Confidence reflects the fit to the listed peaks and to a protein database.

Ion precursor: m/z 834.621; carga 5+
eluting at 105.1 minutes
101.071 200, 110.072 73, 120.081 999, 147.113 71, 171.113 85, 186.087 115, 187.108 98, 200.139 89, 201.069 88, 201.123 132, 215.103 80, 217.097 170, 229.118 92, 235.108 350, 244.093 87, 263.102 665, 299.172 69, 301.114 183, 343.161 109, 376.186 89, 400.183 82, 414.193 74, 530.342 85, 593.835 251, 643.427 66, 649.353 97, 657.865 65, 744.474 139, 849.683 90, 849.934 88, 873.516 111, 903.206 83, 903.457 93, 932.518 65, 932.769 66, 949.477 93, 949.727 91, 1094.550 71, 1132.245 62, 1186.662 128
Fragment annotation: {"y1": 147.113, "y4": 530.342, "y5": 643.427, "y6": 744.474, "y7": 873.516, "y10": 1186.662, "y10++": 593.835, "y11++": 657.865, "y28+++": 1094.550, "y29+++": 1132.245, "b2": 263.102, "b3": 376.186, "y3-NH3++": 200.139, "y11-NH3++": 649.353, "a2": 235.108, "LG internal": 171.113, "GQ internal": 186.087, "DV-CO internal": 187.108, "PC internal": 201.069, "DL-CO internal": 201.123, "DV internal": 215.103, "DL internal": 229.118, "QD internal": 244.093, "LGQ internal": 299.172, "GQD internal": 301.114, "QDV internal": 343.161, "GQDV internal": 400.183, "immonium Q": 101.071, "immonium H": 110.072, "immonium F": 120.081}
Ranking:
* FDLGQDVIDFTGHALALYRTDDYLDQPCLETINRIK 90%
Calculated mass: 4168.0575 Da
Intensity explained: 84%
Bonds covered: 11 of 35
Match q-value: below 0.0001
From protein: Rab GDP dissociation inhibitor alpha (Gdi1, P50396)
Precursor neutral mass: 4168.069 Da
Residues the ladder does not order: F1-D2, G4-V7, D9-D25, P27-L29, N33-I35

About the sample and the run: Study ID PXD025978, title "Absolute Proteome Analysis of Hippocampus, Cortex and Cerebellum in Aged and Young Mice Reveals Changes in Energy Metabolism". The sample was prepared from Mus musculus. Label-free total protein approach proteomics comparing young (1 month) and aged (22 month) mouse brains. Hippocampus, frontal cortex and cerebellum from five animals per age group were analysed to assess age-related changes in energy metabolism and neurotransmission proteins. Enzymatic digestion was performed using trypsin. Note that the data were acquired on Q Exactive HF with HCD fragmentation.